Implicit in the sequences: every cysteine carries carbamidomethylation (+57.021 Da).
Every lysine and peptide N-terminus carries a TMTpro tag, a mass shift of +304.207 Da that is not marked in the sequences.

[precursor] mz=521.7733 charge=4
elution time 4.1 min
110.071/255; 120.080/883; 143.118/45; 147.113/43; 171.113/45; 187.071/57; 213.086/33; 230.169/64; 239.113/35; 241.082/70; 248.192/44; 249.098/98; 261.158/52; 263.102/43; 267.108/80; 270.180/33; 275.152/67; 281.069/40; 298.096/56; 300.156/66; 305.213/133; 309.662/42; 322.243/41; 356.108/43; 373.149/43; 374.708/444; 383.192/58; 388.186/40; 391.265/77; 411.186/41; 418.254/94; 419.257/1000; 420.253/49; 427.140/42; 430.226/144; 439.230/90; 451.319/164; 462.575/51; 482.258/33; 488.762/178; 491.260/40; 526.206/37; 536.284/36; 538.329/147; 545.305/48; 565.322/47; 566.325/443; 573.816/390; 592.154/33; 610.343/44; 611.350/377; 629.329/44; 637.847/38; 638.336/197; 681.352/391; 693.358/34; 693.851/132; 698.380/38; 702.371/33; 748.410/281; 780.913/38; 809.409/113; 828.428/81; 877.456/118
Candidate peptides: {"NFDQEGLVEHCK": "99%"}
PTMs: only the fixed ones | Error: -0.6 ppm | Bond coverage: 11 of 11 | Source protein: E3 ubiquitin-protein ligase RNF114 (RNF114, Q9Y508) | Protein positions: 150-161 | Protein's organism: Homo sapiens | Stretches of unproven order: none
Explained peaks:
419.257 → b1
120.080 → imm. F
374.708 → y3 2+
566.325 → b2
681.352 → b3
573.816 → y7 2+
611.350 → y2
748.410 → y3
110.071 → imm. H
638.336 → y8 2+
488.762 → y5 2+
451.319 → y1
538.329 → a2
430.226 → y4-H2O 2+
305.213 → whole tag
693.851 → y9-NH3 2+
877.456 → y4
809.409 → b4
249.098 → internal-EH-H2O
439.230 → y4 2+
267.108 → internal-EH
391.265 → a1
300.156 → internal-EGL
187.071 → internal-EG
298.096 → internal-HC
545.305 → y6 2+
143.118 → internal-GL-CO
171.113 → internal-GL
629.329 → y8-H2O 2+
263.102 → internal-FD
427.140 → internal-EHC
526.206 → internal-VEHC
239.113 → internal-EH-CO
693.358 → y9-H2O 2+
702.371 → y9 2+
270.180 → internal-GLV

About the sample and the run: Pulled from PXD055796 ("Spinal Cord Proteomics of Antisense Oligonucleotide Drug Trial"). The sample material stems from Homo sapiens. Conditions of this sample: run type: fraction series; material: spinal cord tissue; extract: high-pH reversed-phase peptide fraction; fraction: 62. Digestion was done with trypsin. Peptides were fragmented with HCD and the spectra were recorded on Orbitrap Astral.